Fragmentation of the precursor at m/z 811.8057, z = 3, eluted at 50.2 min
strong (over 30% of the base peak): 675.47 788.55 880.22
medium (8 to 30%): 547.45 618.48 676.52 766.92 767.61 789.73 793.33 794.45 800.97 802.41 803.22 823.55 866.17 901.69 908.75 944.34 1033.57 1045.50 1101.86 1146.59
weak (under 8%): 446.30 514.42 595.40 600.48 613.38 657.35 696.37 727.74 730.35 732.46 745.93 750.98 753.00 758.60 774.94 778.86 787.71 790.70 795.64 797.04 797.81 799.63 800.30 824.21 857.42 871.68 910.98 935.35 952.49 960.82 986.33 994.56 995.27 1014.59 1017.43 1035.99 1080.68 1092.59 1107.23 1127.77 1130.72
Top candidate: ALTDLVTTHKPEILLLGATTLGR
Match probability: 0.99
Other candidates: nothing close
Mass error: -2.0 ppm
Intensity explained: 62%
Species: Rhizobium johnstonii
Measured neutral mass: 2432.395 Da
Residues whose order the peaks leave open: A1-L5, T7-K10, P11-E12, G22-R23
Peak labels: 675.47 (y7) | 880.22 (b16++) | 788.55 (y8) | 908.75 (b17++) | 823.55 (b15++) | 944.34 (b18++) | 618.48 (y6) | 789.73 (y8 isotope) | 901.69 (y9) | 676.52 (y7 isotope) | 766.92 (b14++) | 1101.86 (b21++) | 1045.50 (b20++) | 547.45 (y5) | 595.40 (b6-H2O) | 446.30 (y4) | 960.82 (y18++) | 1127.77 (y11) | 613.38 (b6) | 600.48 (y6-H2O) | 514.42 (b5) | 1080.68 (b10)

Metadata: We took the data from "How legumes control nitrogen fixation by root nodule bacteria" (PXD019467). The biological source of the sample is Rhizobium johnstonii 3841. Conditions of this sample: strain: 3841; material: bacterial cells (nodule bacteroids mixed with free-living cells); mix: unlabelled pea nodule bacteroids vs 15N-labelled free-living cells (AMS with succinate). The proteins were cleaved with trypsin. Fragmentation: CID; instrument: LTQ Orbitrap. The fragment scans are low resolution (about ±0.5 m/z).